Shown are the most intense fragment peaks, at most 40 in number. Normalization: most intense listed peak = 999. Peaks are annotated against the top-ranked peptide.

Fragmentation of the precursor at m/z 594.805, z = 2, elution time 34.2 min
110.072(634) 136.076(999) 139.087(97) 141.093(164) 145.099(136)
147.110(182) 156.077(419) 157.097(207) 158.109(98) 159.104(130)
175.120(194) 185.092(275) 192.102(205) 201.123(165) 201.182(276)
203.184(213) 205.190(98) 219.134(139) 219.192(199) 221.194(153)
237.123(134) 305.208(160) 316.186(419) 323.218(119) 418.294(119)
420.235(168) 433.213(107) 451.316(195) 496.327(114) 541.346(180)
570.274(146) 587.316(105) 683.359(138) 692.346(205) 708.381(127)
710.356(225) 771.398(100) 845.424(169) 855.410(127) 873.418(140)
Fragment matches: {"219.13": "y2 +SL", "316.19": "y3 +P", "710.36": "b5", "873.42": "b6 +Y", "201.12": "y2-18", "692.35": "b5-18", "855.41": "b6-18", "136.08": "Y immonium"}
Plausible peptides:
- [iTRAQ8plex]-SSGSSYPSL (0.50)
Neutral mass: 1187.595 Da

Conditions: This one is from Penaeus vannamei. Sample details: material: hepatopancreas; treatment: white spot syndrome virus infection; time: 12 h post infection. Enzymatic digestion was performed using trypsin. Data acquired on Q Exactive HF.